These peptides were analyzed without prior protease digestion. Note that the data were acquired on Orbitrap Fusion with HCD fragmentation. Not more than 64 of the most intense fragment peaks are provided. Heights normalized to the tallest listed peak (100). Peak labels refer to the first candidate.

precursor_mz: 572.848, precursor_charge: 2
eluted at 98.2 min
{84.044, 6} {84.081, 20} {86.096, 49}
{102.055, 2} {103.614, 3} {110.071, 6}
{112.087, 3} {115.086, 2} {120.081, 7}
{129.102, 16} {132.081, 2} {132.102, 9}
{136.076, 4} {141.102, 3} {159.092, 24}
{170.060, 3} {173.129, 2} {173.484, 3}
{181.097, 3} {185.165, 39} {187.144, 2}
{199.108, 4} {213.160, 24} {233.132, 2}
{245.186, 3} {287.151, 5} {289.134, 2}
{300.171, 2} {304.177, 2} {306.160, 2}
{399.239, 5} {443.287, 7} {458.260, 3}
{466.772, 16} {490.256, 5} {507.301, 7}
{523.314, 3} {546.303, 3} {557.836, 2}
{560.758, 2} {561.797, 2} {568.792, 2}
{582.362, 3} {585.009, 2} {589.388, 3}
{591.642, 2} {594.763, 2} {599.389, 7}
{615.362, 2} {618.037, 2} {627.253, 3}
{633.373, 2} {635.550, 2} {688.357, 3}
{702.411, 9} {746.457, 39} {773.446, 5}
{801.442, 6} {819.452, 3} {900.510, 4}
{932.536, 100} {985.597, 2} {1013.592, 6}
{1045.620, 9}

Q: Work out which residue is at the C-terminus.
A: L/I, that is, leucine or isoleucine.

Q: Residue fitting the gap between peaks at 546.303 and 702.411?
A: Taking the difference yields 156.108, in agreement with arginine (R), residue mass 156.101.

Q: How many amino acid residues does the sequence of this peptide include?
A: It has 9 residues.

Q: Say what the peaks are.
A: y1 132.10, y2 245.19, y4 443.29, y5 599.39, y6 746.46, y7 932.54, y7^2 466.77, y8 1045.62, y8^2 523.31, b2 213.16, b3 399.24, b4 546.30, b5 702.41, b7 900.51, b8 1013.59, b8^2 507.30, y5-17 582.36, y7-17^2 458.26, a2 185.17, a8 985.60, internal PT-18 181.10, internal PT 199.11, internal LW 300.17, internal FR 304.18, internal WFR 490.26, imm(L/I) 86.10, imm(R-17) 112.09, imm(F) 120.08, imm(W) 159.09

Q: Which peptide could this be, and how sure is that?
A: VLWFRPTLL (99%)

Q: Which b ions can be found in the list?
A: b2, b3, b4, b5, b7 and b8.

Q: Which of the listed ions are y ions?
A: y1, y2, y4, y5, y6, y7 and y8.